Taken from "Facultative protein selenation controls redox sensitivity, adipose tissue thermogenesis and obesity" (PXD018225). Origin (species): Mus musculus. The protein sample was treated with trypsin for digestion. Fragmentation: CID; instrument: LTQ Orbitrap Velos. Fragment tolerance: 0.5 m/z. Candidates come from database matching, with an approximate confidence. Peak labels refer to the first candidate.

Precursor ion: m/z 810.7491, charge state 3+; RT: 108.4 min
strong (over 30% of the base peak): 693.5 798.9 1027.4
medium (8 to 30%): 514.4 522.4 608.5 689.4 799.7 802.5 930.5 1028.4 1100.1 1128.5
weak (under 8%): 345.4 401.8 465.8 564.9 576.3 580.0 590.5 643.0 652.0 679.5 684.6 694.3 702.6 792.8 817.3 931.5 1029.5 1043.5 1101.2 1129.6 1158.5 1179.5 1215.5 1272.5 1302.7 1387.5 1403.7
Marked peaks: 817.3 [y6], 1027.4 [y8], 514.4 [y8²⁺], 1128.5 [y9], 564.9 [y9²⁺], 1272.5 [y11], 1387.5 [y12], 576.3 [b3], 689.4 [b4], 802.5 [b5], 522.4 [b7²⁺], 1158.5 [b8], 1302.7 [b10], 652.0 [b10²⁺], 1403.7 [b11], 702.6 [b11²⁺], 1100.1 [b17²⁺], 643.0 [b10-H2O²⁺], 693.5 [b11-H2O²⁺], 798.9 [b13-H2O²⁺], 608.5 [y10²⁺ or b9²⁺], 930.5 [b6 or y7], 1028.4 [y8 13C], 1129.6 [y9 13C]
Best match: (+229.16)-TNMLLQLDGSTPIC(+125.05)EDIGR
Assignment confidence: 0.99
Calculated mass: 2429.2133 Da; Share of listed intensity explained: 79%; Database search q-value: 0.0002; Source protein: Mitochondrial-processing peptidase subunit beta (Pmpcb, Q9CXT8); Organism: Mus musculus; Order not fixed by the main ion series: T1-M3, Q6-L7, G9-S10, P12-I13, C14-I17, G18-R19